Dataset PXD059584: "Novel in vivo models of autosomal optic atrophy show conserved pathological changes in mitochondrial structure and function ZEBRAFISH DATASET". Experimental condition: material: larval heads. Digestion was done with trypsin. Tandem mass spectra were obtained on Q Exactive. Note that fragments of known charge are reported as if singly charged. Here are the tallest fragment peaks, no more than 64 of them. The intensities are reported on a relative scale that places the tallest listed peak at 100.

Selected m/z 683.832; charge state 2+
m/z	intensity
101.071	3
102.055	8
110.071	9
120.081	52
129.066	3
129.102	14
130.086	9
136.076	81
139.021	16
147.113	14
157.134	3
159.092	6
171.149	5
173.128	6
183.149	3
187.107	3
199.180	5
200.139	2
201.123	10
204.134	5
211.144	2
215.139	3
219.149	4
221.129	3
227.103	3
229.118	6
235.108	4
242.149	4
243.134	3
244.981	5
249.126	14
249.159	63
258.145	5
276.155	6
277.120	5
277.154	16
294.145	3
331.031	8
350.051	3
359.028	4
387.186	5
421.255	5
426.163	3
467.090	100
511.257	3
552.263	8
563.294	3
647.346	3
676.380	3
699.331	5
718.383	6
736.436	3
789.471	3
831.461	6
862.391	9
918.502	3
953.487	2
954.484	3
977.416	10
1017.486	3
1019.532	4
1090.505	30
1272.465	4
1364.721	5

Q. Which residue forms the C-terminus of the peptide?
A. Lysine, K.

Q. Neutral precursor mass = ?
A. (m/z − 1.00728) × 2 = 1365.649 Da.

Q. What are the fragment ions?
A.
y1	147.113
y2	276.155
y4	552.263
y5	699.331
y6	862.391
y7	977.416
y8	1090.505
b2	277.154
y1-H2O	129.102
y1-NH3	130.086
y2-H2O	258.145
y3-H2O	387.186
a2	249.159
internal LD-CO	201.123
internal LD	229.118
internal FE	277.120
internal DYF	426.163
imm(E)	102.055
imm(F)	120.081
imm(Y)	136.076

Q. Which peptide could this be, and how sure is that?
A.
* YILDYFFEEK, probability 0.99

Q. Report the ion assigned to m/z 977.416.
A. The signal at m/z 977.416 is annotated y7: the last 7 residues (DYFFEEK), charge 1+.

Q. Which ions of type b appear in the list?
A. b2.